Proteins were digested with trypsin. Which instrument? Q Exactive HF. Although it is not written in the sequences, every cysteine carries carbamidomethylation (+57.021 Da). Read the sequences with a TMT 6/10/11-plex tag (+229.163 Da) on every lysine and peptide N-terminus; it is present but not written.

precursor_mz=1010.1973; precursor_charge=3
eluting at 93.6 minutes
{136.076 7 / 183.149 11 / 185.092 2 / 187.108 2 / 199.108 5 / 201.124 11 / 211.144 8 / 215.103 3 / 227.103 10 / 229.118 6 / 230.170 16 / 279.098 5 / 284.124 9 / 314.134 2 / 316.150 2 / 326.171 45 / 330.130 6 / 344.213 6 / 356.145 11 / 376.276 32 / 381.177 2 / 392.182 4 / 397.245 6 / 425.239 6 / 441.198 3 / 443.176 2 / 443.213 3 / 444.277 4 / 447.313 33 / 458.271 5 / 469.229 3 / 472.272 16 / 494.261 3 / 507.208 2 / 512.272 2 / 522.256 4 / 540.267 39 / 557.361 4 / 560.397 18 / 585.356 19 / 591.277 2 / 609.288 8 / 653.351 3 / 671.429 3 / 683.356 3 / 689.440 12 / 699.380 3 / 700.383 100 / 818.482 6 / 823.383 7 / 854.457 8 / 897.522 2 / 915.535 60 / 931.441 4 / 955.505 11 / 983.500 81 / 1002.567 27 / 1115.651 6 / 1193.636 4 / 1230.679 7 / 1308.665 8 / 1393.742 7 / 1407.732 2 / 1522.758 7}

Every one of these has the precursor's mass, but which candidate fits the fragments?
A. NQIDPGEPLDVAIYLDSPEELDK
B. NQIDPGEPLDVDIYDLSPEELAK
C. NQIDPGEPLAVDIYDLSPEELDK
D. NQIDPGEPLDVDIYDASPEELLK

NQIDPGEPLDVDIYDLSPEELAK, listed as B.

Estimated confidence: 0.99
Peak assignments: b4 (700.383); b7 (983.500); y6 (915.535); IDP internal (326.171); PLDVD internal (540.267); y2 (447.313); y1 (376.276); y7 (1002.567); b3 (585.356); y3 (560.397); b2 (472.272); cleaved tag (230.170); y4 (689.440); PL-CO internal (183.149); a7 (955.505); PEE internal (356.145); LS internal (201.124); EP internal (227.103); PGE internal (284.124); b10 (1308.665); b6 (854.457); PGEPLD internal (609.288); PL internal (211.144); b12 (1522.758); imm Y (136.076); y9 (1230.679); y10 (1393.742); PLDV internal (425.239); y8 (1115.651); ID internal (229.118); b1 (344.213); y5 (818.482); DVD internal (330.130); y6(2+) (458.271); YD internal (279.098); EP-CO internal (199.108); DIY internal (392.182); a3 (557.361); a2 (444.277); b9 (1193.636); b4-NH3 (683.356); DV internal (215.103); LDVD internal (443.213); PEEL internal (469.229); PGEPL internal (494.261); PLDVDI internal (653.351); y4-H2O (671.429); SPEE internal (443.176); b11 (1407.732); DIYD internal (507.208); DV-CO internal (187.108); SP internal (185.092); PGEP internal (381.177); y6-H2O (897.522); SPE internal (314.134); DLS internal (316.150)